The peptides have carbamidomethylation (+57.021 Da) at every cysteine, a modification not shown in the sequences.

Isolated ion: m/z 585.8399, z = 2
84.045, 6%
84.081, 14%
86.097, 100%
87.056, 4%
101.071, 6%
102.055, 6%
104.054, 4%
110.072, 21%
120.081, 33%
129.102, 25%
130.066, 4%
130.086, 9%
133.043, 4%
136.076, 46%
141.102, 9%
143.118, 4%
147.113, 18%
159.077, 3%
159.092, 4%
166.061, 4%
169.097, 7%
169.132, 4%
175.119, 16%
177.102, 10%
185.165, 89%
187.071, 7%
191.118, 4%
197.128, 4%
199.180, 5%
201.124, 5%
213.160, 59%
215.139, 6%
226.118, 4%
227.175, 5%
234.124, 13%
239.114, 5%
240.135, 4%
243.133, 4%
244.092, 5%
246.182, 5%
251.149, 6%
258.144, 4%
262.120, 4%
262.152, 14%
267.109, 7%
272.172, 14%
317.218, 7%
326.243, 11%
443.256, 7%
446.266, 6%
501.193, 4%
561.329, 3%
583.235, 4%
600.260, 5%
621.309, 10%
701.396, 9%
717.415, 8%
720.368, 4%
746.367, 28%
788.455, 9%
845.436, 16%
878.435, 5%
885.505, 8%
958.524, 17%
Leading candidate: VILVGNEEAVK
Posterior probability: 99%
Could also be: -
Mods: none
Mass error: -0.3 ppm
Share of listed intensity explained: 54%
Bond coverage: 6 of 10
Neutral mass: 1169.665 Da
Stretches of unproven order: V1-I2, G5-E8
Peaks accounted for:
147.11: y1
246.18: y2
317.22: y3
746.37: y7
845.44: y8
958.52: y9
213.16: b2
326.24: b3
129.10: y1-H2O
130.09: y1-NH3
185.17: a2
199.18: int IL-CO
227.18: int IL
244.09: int NE
84.05: imm. E-H2O
84.08: imm. K-NH3
86.10: imm. L/I
87.06: imm. N
102.06: imm. E

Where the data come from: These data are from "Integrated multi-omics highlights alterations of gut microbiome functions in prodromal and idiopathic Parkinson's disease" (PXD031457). Sample details: organism: human gut metagenome; material: feces. Proteins were proteolysed with trypsin. Measured on Q Exactive HF.